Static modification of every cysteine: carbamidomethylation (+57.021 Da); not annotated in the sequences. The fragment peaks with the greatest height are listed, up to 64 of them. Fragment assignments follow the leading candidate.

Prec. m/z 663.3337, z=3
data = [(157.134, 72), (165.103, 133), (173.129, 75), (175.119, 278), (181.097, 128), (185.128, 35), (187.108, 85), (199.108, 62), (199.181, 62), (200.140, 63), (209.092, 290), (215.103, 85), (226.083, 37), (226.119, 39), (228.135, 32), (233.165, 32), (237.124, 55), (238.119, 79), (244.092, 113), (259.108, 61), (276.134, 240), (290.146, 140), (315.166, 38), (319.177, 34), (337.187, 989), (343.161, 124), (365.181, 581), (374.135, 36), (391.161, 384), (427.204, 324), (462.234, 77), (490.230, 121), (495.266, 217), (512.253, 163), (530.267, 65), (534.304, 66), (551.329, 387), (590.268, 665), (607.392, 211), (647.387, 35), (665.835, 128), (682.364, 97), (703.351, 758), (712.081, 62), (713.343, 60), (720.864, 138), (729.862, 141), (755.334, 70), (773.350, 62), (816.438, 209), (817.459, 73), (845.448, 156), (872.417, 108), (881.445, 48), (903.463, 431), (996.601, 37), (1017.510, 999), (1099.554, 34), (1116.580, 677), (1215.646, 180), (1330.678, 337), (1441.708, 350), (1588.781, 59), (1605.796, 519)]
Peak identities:
y1 +R: 175.119
y2 +D: 290.146
y3 +H: 427.204
y4 +Y: 590.268
y5 +L: 703.351
y6 +L: 816.438
y7 +S: 903.463
y8 +N: 1017.510
y9 +V: 1116.580
y10 +V: 1215.646
y11 +D: 1330.678
y11^2: 665.835
y12^2 +Q: 729.862
y13 +F: 1605.796
y15^2 +GV: 881.445
b5: 530.267
b7 +QD: 773.350
b8 +V: 872.417
y9-17: 1099.554
y12-17: 1441.708
y12-18^2: 720.864
y13-17: 1588.781
b2-18: 209.092
b4-18: 365.181
b5-18: 512.253
b7-18: 755.334
a2: 199.108
internal DV-28: 187.108
internal DV: 215.103
internal QD: 244.092
internal FQ: 276.134
internal NSL: 315.166
internal QDV: 343.161
internal FQD: 391.161
internal VFQD: 490.230
Proposed sequence: EPGVFQDVVNSLLYHDR (99%)
Mods: none
Elemental formula: C89H134N24O28
Calculated monoisotopic mass: 1986.9799 Da
Precursor error: -0.3 ppm
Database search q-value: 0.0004
Protein: Alpha-1,4 glucan phosphorylase (NEMVEDRAFT_v1g246875, A7SR65)
Protein positions: 706-722
Taxon: Nematostella vectensis
Observed mass: 1986.979 Da
Residues whose order the peaks leave open: E1-P2, G3-V4

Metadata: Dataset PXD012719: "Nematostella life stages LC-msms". The sample originates from Nematostella vectensis. Digestion protease: trypsin. MS used: Q Exactive. Processing: isotope clusters collapsed and converted to charge 1; other peaks left as measured.